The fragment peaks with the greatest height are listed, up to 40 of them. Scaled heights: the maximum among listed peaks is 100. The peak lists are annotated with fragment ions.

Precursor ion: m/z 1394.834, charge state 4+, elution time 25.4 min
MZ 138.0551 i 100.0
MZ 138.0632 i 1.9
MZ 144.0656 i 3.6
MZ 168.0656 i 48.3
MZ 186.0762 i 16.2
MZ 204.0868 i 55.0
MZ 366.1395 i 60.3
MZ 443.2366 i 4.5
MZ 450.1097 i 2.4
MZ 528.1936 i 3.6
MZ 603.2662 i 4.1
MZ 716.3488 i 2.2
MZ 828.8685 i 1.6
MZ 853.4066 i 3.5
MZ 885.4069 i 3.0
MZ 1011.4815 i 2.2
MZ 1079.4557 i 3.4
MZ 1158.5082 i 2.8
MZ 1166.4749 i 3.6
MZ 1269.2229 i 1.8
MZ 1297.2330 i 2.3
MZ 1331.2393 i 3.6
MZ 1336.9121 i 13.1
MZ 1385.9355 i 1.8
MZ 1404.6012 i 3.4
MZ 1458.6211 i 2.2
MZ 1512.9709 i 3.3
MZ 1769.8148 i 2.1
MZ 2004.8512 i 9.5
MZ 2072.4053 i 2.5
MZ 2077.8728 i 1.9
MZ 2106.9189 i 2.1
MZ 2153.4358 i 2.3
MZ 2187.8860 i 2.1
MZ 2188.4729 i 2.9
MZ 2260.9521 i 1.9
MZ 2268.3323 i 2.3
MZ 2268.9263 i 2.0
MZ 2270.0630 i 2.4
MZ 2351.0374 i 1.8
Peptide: no peptide assigned
Observed mass: 5575.307 Da

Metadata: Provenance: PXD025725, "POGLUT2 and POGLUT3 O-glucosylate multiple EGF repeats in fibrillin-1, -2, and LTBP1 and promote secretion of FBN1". The origin of the sample is Homo sapiens. Conditions of this sample: strain: primary dermal fibroblasts; material: FBN1 immunoprecipitated from conditioned medium; protein: endogenous full-length FBN1. Protein digestion was performed with trypsin. How were the spectra acquired? On Q Exactive, using HCD.